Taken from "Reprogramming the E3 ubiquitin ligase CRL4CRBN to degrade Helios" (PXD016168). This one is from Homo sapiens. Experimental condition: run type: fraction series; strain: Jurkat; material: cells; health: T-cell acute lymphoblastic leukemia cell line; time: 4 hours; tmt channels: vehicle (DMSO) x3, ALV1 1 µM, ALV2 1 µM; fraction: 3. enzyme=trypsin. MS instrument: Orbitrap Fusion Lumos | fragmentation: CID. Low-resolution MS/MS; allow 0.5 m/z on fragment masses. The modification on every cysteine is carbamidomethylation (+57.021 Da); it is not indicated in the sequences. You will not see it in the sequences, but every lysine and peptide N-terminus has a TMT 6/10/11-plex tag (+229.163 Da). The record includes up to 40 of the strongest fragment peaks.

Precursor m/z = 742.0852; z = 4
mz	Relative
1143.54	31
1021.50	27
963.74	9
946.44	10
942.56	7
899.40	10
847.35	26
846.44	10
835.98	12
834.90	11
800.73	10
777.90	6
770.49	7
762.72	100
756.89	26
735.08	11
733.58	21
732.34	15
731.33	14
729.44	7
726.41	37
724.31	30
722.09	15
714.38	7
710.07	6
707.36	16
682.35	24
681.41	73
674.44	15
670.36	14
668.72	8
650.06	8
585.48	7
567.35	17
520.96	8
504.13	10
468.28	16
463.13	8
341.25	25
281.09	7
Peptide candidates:
1. THVNPM[Oxidation]DEEENEVNHVNGEQENR	0.99
PTMs: oxidation on M6
Elemental formula: C116[13C]4H186N37[15N]O48S
Intensity explained: 39%
Backbone bonds with an ion: 12 of 22
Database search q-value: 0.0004
Residues the ladder does not order: T1-H2, P5-M6, E10-E12, V13-N14, G18-R23
Identified fragments:
341.25 b4^2
463.13 b6^2
468.28 b2
520.96 b7^2
567.35 b3
585.48 b8^2
650.06 b9^2
674.44 b15^3
681.41 b4
682.35 b4 iso1
707.36 b16^3
732.34 y6
800.73 y20^3
835.98 b12^2
846.44 y7
942.56 b14^2
963.74 y16^2